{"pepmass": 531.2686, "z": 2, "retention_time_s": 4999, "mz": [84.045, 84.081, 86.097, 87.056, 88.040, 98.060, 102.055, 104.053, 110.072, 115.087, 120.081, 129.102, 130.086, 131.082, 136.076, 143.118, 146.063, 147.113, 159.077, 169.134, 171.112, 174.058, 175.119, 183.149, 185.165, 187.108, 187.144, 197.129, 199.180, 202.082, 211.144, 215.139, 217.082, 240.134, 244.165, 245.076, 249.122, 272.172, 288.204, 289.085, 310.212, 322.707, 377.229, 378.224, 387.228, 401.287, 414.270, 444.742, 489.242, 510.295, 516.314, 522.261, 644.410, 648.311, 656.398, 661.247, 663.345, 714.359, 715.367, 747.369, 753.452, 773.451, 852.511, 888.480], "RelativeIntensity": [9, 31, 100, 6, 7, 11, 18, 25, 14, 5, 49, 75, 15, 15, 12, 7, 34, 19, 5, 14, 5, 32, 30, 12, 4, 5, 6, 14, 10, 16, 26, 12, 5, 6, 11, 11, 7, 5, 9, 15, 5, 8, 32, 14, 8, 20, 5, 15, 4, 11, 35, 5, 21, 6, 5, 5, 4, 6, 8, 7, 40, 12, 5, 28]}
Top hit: [Acetyl]-MDEKDILR (very strong, 99%)
PTMs: acetylation on the N-terminus | Chemical formula: C44H76N12O16S | Calculated monoisotopic mass: 1060.5223 Da | Precursor error: +0.3 ppm | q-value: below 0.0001 | Residues whose order the peaks leave open: none
Peaks accounted for: 84.045 = E-H2O immonium, 84.081 = K-NH3 immonium, 86.097 = L/I immonium, 88.040 = D immonium, 102.055 = E immonium, 104.053 = M immonium, 146.063 = a1+, 174.058 = b1+, 175.119 = y1+, 217.082 = internal DE-CO, 245.076 = internal DE, 288.204 = y2+, 289.085 = b2+, 322.707 = y5++, 378.224 = y6-H2O++, 387.228 = y6++, 401.287 = y3+, 444.742 = y7++, 516.314 = y4+, 522.261 = precursor-H2O++, 644.410 = y5+, 661.247 = b5+, 773.451 = y6+, 888.480 = y7+

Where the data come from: This one is from Arabidopsis thaliana. The study asks which proteins are near the Arabidopsis FRIENDLY (FMT) protein during translation, using TurboID proximity labelling. Seedlings expressing Turbo-FMT or the Turbo-YFP control were labelled with biotin, with or without prior cycloheximide to block translation. Biotinylated proteins were purified and identified by LC-MS/MS. The sample: material: seedlings; time: 8 days growth, 6 h biotin labelling; medium: liquid medium; extract: streptavidin-purified biotinylated proteins, on-bead trypsin digest. The digesting enzyme was trypsin. Instrument: Q Exactive Plus.